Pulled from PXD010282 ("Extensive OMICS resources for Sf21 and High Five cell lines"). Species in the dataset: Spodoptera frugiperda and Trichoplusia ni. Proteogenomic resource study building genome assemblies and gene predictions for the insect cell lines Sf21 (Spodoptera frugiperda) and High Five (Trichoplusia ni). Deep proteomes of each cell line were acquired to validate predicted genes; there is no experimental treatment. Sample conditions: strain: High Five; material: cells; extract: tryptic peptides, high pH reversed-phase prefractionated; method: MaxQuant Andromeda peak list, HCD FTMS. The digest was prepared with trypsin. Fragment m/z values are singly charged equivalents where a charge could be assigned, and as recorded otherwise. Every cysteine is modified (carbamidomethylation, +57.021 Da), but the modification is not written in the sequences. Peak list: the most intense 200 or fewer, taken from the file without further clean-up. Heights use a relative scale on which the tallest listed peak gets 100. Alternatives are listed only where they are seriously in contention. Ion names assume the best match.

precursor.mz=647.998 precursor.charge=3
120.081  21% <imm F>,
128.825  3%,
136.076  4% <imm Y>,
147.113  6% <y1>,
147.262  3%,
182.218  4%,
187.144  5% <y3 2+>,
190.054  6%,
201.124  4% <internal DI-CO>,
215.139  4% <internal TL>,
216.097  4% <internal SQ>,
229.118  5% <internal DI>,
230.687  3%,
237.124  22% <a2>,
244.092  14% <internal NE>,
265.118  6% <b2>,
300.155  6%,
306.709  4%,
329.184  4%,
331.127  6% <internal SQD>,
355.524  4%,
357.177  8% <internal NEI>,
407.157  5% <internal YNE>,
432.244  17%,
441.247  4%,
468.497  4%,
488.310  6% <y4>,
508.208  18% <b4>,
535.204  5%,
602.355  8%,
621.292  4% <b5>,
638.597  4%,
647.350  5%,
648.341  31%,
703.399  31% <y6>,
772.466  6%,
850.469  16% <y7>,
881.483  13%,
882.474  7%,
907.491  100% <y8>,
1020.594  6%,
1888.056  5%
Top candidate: TYNEIAETLGFSQDILK
Reliability: 99%
Could also be: none in contention
Modified residues: none
Matched intensity: 66%
Bond coverage: 9 of 16
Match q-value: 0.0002
Organism: Trichoplusia ni
Neutral mass: 1940.972 Da